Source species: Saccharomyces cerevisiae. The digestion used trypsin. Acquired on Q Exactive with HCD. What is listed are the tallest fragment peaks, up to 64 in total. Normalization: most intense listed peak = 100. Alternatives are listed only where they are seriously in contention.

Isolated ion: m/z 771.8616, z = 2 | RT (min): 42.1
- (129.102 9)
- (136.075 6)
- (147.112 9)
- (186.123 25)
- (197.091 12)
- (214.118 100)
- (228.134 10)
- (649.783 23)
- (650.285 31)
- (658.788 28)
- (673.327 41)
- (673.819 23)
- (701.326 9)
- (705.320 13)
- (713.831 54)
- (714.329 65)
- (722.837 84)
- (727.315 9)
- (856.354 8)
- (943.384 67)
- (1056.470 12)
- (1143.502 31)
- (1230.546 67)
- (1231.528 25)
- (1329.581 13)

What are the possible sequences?
1. VNVSSISENMYGSR - 0.99

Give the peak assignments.
727.315: y(6)
856.354: y(7)
943.384: y(8)
1056.470: y(9)
1143.502: y(10)
1230.546: y(11)
214.118: b(2)
197.091: b(2)-NH3
186.123: a(2)
136.075: immonium Y

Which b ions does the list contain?
b2.

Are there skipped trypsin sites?
No.

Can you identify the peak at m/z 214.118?
m/z 214.118 is b(2): the first 2 residues (VN), charge 1+.

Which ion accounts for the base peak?
Identity of m/z 214.118: b(2) - the first 2 residues (VN), charge 1+.